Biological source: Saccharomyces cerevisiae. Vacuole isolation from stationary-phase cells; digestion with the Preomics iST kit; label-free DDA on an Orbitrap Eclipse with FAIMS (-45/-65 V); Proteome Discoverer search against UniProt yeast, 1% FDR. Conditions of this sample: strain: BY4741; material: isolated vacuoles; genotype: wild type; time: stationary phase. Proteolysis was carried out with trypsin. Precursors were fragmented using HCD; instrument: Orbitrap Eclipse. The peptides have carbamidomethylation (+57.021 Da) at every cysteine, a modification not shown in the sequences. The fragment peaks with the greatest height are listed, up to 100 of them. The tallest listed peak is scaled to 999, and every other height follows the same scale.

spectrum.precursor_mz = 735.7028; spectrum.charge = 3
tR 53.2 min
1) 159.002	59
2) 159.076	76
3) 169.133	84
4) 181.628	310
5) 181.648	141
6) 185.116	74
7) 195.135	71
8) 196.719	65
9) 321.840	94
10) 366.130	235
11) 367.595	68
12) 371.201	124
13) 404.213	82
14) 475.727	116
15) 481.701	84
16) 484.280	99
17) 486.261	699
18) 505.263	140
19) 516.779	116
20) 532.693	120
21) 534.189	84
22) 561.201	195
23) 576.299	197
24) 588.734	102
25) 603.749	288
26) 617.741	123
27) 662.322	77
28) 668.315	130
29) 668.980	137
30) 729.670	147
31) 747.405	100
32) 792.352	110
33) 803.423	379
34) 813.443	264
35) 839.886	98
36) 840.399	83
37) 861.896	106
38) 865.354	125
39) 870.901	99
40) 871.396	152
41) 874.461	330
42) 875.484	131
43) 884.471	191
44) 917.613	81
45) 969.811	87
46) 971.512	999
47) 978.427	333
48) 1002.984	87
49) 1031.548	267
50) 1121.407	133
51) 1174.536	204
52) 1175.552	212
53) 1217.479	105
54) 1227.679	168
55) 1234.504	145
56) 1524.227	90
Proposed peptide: GESYAGHYIPVFASEILSHK - fairly high
Modified residues: none | Mass error: -1.7 ppm | Share of listed intensity explained: 20% | Bonds covered: 7 of 19 | Organism: Saccharomyces cerevisiae | Measured neutral mass: 2204.087 Da
Assigned peaks: a2 159.076; y3 371.201; y4 484.280; y7 813.443; b8 865.354; y8 884.471; b9 978.427; y9 1031.548; b11 1174.536; y11 1227.679